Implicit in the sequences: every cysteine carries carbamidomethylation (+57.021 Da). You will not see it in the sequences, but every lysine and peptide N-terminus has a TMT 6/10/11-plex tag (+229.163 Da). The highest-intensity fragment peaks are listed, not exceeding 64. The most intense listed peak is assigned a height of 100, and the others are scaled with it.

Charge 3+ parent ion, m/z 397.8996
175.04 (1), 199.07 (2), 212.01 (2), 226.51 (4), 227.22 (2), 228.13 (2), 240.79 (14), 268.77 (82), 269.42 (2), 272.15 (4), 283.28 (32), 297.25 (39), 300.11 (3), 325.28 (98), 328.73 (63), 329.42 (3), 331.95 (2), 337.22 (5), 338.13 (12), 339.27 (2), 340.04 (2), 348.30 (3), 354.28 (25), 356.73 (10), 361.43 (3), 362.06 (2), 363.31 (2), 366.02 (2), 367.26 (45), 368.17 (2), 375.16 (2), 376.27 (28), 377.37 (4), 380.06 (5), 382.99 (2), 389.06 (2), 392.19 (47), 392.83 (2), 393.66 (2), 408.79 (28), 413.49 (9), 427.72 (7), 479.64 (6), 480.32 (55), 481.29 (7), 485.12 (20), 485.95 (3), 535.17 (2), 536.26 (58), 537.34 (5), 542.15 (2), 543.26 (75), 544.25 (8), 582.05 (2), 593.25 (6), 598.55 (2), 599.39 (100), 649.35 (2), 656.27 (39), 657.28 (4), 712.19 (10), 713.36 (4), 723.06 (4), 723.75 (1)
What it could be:
#1 HILNFYR - near certain, 99%
Chemical formula: C54[13C]4H87N14[15N]O12
Calculated mass: 1190.6763 Da
Matched intensity: 41%
What each peak is: 240.79 [b2++], 297.25 [b3++], 300.11 [y4++], 338.13 [y2+], 354.28 [b4++], 356.73 [y5++], 367.26 [b1+], 368.17 [b1+ iso1], 392.19 [p-H2O+++], 413.49 [y6++], 427.72 [b5++], 480.32 [b2+], 481.29 [b2+ iso1], 485.12 [y3+], 485.95 [y3+ iso1], 593.25 [b3+], 599.39 [y4+], 712.19 [y5+], 713.36 [y5+ iso1]

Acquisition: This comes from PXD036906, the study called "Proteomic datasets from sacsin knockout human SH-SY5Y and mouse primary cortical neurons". The sample was sourced from Mus musculus. The sample was digested using trypsin. Ions fragmented via CID. Fragment tolerance: 0.5 m/z.